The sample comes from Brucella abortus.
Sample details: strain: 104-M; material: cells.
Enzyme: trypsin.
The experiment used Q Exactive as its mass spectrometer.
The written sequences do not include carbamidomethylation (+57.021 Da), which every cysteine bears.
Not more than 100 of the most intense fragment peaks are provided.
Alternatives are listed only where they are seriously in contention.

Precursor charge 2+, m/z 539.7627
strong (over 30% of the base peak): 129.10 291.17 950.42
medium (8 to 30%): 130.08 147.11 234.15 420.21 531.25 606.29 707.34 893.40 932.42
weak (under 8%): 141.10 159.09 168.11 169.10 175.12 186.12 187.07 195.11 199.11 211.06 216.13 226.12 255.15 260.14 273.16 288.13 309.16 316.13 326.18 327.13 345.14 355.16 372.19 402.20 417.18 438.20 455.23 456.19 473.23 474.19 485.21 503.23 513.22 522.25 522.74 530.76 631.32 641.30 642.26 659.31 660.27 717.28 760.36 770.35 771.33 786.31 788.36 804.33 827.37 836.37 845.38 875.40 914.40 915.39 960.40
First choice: KGGETWEGSK
Match confidence: high
Mods: none
Elemental formula: C46H71N13O17
Theoretical neutral mass: 1077.5091 Da
Precursor mass error: +1.6 ppm
Intensity explained: 87%
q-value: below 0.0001
Annotation:
129.10 → y1-18
147.11 → y1
159.09 → Imm-W
168.11 → b2-18
169.10 → b2-17
186.12 → b2
187.07 → internal GE
216.13 → y2-18
226.12 → b3-17
234.15 → y2
260.14 → internal TW-28
273.16 → y3-18
288.13 → internal TW
291.17 → y3
316.13 → internal WE
345.14 → internal GGET
355.16 → b4-17
372.19 → b4
402.20 → y4-18
417.18 → internal ETW
420.21 → y4
438.20 → y8-18^2+
455.23 → b5-18
473.23 → b5
530.76 → precursor-18^2+
531.25 → precursor-17^2+
606.29 → y5
631.32 → a6
641.30 → b6-18
659.31 → b6
707.34 → y6
760.36 → a7
770.35 → b7-18
771.33 → b7-17
788.36 → b7
827.37 → b8-18
836.37 → y7
845.38 → b8
893.40 → y8
914.40 → b9-18
915.39 → b9-17
932.42 → b9
950.42 → y9